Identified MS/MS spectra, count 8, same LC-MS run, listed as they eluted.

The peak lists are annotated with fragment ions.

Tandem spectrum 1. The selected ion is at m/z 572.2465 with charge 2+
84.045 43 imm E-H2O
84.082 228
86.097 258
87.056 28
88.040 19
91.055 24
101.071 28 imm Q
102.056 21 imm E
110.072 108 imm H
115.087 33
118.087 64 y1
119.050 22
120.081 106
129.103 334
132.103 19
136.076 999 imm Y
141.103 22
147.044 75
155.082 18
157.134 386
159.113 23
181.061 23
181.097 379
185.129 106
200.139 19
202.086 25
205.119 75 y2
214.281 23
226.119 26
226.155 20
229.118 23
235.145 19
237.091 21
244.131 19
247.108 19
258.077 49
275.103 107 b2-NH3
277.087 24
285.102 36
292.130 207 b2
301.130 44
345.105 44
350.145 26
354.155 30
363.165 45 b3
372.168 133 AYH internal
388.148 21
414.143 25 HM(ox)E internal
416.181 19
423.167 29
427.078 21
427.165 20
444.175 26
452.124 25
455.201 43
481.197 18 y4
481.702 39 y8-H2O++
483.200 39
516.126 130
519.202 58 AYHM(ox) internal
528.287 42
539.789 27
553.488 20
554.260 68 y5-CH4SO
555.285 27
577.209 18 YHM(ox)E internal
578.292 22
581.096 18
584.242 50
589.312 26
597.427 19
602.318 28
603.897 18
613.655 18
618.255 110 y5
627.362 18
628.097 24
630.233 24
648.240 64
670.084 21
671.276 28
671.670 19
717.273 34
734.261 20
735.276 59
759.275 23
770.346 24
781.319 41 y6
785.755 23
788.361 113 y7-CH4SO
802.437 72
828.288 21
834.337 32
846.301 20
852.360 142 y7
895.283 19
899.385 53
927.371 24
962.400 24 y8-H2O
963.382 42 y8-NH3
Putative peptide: YQAYHM(ox)ESV, near certain, 99%
Intensity explained: 39%
Protein's organism: Homo sapiens

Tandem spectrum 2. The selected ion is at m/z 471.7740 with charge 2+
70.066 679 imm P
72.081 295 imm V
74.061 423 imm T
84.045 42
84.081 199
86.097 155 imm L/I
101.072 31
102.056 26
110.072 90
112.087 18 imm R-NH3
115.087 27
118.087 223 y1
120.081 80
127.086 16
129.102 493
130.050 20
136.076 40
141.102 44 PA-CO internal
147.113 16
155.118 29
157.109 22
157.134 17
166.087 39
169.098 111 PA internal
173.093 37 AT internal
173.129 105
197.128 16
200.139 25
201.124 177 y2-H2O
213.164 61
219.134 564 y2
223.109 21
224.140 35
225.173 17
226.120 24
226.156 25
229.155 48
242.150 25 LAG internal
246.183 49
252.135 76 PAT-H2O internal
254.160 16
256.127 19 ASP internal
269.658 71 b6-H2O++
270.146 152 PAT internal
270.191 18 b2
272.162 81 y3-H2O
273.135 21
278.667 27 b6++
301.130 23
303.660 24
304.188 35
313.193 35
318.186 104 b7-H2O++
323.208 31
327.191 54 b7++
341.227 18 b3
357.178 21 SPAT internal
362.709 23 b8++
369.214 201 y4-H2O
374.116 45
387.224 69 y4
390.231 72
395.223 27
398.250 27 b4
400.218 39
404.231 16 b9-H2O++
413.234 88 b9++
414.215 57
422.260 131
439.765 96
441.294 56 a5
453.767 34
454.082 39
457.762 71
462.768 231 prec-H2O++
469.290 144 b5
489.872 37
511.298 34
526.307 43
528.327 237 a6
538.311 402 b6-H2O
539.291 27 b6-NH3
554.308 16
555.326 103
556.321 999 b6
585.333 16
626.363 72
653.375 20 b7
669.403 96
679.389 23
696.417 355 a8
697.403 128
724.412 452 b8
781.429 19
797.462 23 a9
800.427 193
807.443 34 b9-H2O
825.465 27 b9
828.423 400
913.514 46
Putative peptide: RLAGASPATV, near certain, 99%
Intensity explained: 65%
Protein's organism: Homo sapiens

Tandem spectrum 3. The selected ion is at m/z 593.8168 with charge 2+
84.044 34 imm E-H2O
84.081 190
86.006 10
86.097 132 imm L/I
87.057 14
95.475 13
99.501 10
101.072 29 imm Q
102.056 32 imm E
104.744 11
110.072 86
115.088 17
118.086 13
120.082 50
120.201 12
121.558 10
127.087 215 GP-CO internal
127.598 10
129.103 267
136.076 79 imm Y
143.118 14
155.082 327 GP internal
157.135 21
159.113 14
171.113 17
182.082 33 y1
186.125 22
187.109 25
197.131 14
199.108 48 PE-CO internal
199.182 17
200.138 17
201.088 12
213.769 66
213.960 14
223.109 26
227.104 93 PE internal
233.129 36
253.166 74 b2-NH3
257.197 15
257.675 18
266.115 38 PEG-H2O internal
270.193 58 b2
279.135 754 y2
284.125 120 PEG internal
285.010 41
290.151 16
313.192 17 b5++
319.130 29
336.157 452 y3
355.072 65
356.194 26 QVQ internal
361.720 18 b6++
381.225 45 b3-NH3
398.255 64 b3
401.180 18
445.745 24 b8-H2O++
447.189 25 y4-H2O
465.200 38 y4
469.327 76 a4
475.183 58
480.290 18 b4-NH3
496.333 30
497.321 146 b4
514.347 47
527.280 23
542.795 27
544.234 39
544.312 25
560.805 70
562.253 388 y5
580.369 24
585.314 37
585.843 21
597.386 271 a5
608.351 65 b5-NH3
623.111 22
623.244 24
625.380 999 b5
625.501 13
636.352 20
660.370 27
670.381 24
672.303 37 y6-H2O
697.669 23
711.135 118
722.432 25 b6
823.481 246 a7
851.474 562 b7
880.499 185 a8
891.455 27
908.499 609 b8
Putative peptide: IRQVQPEGPY, near certain, 99%
Intensity explained: 77%
Protein's organism: Homo sapiens

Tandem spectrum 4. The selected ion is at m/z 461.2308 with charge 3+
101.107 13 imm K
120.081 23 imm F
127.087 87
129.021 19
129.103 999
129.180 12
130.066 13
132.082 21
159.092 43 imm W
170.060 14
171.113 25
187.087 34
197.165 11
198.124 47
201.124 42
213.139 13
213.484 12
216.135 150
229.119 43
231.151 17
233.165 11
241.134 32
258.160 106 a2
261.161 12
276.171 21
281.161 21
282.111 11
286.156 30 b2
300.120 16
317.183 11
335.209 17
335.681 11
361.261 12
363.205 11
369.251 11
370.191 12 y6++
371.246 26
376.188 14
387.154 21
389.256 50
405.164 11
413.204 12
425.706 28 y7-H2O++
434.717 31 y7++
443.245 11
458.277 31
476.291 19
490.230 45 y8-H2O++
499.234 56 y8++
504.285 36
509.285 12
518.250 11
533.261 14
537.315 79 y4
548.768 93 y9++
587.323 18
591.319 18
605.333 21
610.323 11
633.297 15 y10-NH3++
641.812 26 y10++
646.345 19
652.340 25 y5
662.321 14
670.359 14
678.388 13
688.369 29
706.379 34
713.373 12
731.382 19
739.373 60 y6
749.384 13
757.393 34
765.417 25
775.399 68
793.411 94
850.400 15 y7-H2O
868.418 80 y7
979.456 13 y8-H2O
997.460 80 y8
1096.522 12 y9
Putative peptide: VWVEESDKRSF, near certain, 99%
Intensity explained: 26%
Protein's organism: Homo sapiens

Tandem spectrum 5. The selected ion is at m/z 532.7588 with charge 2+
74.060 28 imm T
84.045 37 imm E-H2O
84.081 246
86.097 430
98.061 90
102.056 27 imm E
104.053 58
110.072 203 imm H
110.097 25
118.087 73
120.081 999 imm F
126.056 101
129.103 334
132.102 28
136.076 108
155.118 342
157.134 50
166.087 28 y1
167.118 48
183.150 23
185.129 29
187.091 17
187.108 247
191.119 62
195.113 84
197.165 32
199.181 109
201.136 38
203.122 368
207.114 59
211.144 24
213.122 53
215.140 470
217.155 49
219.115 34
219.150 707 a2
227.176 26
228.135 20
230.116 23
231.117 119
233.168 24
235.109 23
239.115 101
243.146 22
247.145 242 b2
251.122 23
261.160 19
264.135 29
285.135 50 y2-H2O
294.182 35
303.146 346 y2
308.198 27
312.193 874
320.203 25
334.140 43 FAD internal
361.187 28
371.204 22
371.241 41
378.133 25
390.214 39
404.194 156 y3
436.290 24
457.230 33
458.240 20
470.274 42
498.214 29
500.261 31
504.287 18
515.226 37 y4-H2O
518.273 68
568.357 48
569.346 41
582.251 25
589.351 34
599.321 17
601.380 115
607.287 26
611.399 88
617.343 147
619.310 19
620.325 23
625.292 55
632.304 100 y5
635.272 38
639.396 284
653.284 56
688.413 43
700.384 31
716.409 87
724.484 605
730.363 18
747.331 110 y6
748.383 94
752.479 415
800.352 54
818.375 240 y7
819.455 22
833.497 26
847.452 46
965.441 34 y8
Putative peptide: VFADVETHF, near certain, 99%
Intensity explained: 30%

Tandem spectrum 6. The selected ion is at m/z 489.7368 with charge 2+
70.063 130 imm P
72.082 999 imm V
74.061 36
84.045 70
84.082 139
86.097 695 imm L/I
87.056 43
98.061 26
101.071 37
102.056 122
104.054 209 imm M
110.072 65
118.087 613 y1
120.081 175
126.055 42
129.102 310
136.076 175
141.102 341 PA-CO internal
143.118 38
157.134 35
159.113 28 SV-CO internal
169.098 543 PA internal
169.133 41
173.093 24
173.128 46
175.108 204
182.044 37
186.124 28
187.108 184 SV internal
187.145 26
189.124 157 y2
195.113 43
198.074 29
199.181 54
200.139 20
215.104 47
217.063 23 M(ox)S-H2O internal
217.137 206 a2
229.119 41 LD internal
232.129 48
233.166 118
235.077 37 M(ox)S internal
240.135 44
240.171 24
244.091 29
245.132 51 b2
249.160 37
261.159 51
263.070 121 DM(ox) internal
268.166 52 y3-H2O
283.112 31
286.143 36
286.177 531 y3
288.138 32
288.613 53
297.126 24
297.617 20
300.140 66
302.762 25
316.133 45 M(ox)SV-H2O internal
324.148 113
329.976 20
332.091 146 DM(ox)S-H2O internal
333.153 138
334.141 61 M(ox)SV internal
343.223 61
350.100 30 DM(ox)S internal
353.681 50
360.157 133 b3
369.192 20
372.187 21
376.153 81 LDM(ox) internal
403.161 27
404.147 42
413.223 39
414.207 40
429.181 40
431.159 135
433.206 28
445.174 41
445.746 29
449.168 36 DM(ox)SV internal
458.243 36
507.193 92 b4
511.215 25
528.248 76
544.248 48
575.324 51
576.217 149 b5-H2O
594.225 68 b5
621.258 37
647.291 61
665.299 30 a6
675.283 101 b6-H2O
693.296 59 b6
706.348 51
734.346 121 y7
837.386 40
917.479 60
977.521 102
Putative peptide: MLDM(ox)SVPAV, near certain, 98%
Intensity explained: 61%
Protein's organism: Homo sapiens

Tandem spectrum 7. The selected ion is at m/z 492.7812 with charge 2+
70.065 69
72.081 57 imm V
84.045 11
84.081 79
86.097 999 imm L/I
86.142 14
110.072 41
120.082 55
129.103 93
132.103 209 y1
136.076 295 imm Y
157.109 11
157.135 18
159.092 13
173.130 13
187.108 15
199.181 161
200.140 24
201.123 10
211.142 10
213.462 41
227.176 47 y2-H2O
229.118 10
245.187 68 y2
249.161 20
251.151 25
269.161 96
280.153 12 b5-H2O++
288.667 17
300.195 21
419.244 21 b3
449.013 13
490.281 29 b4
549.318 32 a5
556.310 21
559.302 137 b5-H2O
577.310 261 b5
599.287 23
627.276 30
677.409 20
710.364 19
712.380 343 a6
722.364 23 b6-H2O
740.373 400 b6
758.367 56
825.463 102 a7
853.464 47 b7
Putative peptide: RYVASYLL, very likely, 90%
Intensity explained: 75%
Protein's organism: Homo sapiens

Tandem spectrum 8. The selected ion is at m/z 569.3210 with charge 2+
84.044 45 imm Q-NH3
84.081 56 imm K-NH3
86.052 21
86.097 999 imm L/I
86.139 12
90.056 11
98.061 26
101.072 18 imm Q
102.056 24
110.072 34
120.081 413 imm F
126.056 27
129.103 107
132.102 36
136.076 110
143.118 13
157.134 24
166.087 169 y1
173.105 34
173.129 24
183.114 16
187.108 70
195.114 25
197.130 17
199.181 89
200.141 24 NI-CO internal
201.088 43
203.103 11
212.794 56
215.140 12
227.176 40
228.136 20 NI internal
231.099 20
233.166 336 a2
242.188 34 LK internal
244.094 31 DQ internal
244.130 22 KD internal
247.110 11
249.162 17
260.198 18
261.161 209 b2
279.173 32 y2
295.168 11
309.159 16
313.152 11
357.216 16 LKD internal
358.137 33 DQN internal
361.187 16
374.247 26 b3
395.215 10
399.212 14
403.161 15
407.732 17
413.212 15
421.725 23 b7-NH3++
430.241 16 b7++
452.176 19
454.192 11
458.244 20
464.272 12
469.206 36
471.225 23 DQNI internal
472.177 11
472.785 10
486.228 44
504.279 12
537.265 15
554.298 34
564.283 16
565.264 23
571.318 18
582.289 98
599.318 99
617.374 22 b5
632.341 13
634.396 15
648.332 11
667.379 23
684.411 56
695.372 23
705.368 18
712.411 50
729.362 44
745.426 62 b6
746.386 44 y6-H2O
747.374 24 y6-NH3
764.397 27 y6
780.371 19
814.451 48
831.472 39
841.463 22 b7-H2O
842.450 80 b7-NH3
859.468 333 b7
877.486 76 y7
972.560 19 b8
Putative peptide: IFLKDQNIF, very likely, 90%
Intensity explained: 63%
Protein's organism: Homo sapiens

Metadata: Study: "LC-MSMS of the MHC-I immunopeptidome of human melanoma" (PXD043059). The biological source of the sample is Homo sapiens. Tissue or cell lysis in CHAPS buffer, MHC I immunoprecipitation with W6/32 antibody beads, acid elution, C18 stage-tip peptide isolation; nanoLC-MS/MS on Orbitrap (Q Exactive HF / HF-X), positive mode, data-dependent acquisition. No protease was added before measurement.